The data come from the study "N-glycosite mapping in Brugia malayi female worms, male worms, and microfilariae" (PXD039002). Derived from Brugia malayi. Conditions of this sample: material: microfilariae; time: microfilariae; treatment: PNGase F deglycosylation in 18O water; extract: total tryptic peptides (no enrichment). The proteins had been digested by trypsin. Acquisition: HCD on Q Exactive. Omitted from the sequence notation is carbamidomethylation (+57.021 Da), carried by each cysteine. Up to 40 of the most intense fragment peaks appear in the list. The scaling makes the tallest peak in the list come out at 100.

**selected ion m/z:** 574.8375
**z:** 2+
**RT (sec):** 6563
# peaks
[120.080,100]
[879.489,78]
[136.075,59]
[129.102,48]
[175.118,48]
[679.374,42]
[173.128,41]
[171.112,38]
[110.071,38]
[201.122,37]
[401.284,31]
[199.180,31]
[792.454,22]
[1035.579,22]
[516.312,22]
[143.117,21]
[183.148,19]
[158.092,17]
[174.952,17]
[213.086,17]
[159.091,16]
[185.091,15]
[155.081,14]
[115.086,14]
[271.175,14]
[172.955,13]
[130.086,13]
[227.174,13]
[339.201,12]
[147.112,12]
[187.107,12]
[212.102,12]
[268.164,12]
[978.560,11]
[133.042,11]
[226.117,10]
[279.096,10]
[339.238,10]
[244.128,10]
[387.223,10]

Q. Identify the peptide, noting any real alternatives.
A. LGVSLYDIIR [99%]

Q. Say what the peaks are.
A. 879.489 [y7] | 136.075 [Y immonium] | 175.118 [y1] | 679.374 [y5] | 173.128 [int. SL-CO] | 171.112 [b2] | 201.122 [int. SL] | 401.284 [y3] | 199.180 [int. II-CO] | 792.454 [y6] | 1035.579 [y9] | 516.312 [y4] | 143.117 [a2] | 158.092 [y1-NH3] | 271.175 [y2-NH3] | 227.174 [int. II] | 339.201 [b4-H2O] | 187.107 [int. VS] | 978.560 [y8] | 226.117 [int. GVS-H2O] | 279.096 [int. YD] | 244.128 [int. GVS]

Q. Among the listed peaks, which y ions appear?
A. y1, y3, y4, y5, y6, y7, y8 and y9.